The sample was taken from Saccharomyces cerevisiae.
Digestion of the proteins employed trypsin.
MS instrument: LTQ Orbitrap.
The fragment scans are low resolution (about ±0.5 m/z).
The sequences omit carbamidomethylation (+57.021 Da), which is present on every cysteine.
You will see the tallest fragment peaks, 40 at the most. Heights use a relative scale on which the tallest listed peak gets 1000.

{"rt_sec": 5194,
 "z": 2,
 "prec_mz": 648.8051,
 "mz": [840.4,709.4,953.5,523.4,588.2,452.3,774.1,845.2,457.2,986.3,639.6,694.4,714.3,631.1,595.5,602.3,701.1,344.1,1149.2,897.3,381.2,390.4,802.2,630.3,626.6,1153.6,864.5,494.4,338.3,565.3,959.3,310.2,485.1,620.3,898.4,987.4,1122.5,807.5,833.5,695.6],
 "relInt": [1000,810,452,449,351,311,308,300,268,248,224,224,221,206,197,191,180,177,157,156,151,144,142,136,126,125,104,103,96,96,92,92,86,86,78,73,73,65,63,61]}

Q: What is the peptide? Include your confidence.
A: DDIIMWANYR
Conf.: confident, 99%

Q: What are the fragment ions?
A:
- y(2), 338.3
- b(3), 344.1
- y(3), 452.3
- b(4), 457.2
- y(4), 523.4
- b(5), 588.2
- prec-H2O^2+, 639.6
- y(5), 709.4
- b(6), 774.1
- y(6), 840.4
- b(7), 845.2
- y(7), 953.5
- b(8), 959.3
- b(9), 1122.5

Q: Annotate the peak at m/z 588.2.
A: The ion observed at m/z 588.2 is b(5). It represents the first 5 residues (DDIIM), charge 1+.

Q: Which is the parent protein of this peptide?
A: Mitochondrial-processing peptidase subunit beta (MAS1, P10507), residues 424 to 433.

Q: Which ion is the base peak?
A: The ion at m/z 840.4 is y(6), corresponding to the last 6 residues (MWANYR), charge 1+.